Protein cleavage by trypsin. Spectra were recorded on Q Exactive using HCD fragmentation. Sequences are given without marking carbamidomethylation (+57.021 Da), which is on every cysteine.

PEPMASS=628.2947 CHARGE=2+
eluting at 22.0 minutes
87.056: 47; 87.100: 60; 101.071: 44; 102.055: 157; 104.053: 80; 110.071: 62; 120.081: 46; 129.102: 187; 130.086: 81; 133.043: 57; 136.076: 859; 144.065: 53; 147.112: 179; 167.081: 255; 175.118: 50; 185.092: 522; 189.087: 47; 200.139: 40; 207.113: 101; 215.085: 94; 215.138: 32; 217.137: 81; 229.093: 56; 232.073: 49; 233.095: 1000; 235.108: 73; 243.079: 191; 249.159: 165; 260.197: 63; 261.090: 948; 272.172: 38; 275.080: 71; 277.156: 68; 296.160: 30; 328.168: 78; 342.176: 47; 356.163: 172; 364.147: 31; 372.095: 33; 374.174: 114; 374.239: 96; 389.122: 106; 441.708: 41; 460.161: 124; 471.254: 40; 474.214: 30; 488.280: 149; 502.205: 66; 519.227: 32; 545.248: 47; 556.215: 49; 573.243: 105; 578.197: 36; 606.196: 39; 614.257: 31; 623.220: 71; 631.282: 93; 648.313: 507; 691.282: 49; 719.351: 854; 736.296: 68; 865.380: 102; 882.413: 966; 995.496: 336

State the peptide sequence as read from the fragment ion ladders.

The precursor ion (m/z 628.2947, charge 2+) has a neutral mass of 1254.575 Da.

y ladder (C-terminus first), start = water + proton (19.018):
y1 147.112: +128.094 = K
y2 260.197: +113.085 = L/I
y3 374.239: +114.042 = N
y4 488.280: +114.041 = N
y5 648.313: +160.033 = C(+57.02)
y6 719.351: +71.038 = A
y7 882.413: +163.062 = Y
y8 995.496: +113.083 = L/I
How far from the last y ion to MH+? 260.09 = a gap, perhaps E + M

Reading from the N-terminal end, the b series starts at a proton (1.007):
b2 261.090: +260.083 = a gap, perhaps E + M
b3 374.174: +113.084 = L/I

Reading, N- to C-terminus: [260.083]LYACNNLK (unresolved stretches are given as masses). Read L as L or I.

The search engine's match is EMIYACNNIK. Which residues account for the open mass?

Gap 260.083 -> EM (260.083)
The whole peptide comes to 1254.574 Da, against 1254.575 measured.

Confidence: very high
Fragment assignments:
* 87.06 = N immonium
* 102.06 = a1
* 104.05 = M immonium
* 129.10 = y1-H2O
* 130.09 = y1-NH3
* 133.04 = C(cam) immonium
* 136.08 = Y immonium
* 147.11 = y1
* 207.11 = int. YA-CO
* 229.09 = int. NN
* 232.07 = int. AC
* 233.10 = a2
* 235.11 = int. YA
* 243.08 = b2-H2O
* 249.16 = int. IY-CO
* 260.20 = y2
* 261.09 = b2
* 275.08 = int. CN
* 277.16 = int. IY
* 342.18 = int. NNI
* 356.16 = b3-H2O
* 374.17 = b3
* 374.24 = y3
* 389.12 = int. CNN
* 441.71 = y7 2+
* 460.16 = int. ACNN
* 471.25 = y4-NH3
* 488.28 = y4
* 502.21 = int. CNNI
* 519.23 = b4-H2O
* 631.28 = y5-NH3
* 648.31 = y5
* 719.35 = y6
* 865.38 = y7-NH3
* 882.41 = y7
* 995.50 = y8